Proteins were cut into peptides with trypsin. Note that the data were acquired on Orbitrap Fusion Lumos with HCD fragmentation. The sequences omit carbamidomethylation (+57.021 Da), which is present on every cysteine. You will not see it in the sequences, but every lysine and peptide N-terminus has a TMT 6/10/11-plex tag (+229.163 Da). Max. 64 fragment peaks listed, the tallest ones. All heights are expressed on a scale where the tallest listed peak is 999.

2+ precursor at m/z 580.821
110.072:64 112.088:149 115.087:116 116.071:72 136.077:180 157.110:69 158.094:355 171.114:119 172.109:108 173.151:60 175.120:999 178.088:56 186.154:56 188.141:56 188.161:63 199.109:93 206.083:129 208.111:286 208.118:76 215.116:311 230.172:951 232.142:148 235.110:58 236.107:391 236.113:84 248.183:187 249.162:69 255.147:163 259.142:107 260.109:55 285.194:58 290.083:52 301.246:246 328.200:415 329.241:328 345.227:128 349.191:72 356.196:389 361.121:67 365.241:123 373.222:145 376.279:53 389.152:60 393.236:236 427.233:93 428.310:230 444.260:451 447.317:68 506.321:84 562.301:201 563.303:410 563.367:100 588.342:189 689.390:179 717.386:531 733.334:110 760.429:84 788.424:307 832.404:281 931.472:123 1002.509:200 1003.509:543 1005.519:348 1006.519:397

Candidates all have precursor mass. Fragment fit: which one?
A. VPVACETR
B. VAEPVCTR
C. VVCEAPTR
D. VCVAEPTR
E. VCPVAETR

Candidate C.

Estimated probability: 0.99
Fragment matches: 112.088: immonium R-17, 157.110: y_1-18, 158.094: y_1-17, 175.120: y_1, 230.172: cleaved tag, 259.142: y_2-17, 301.246: a_1, 329.241: b_1, 356.196: y_3-17, 361.121: int(CEA), 373.222: y_3, 389.152: int(VCE), 427.233: y_4-17, 428.310: b_2, 444.260: y_4, 588.342: b_3, 689.390: a_4, 717.386: b_4, 733.334: y_6, 760.429: a_5, 788.424: b_5, 832.404: y_7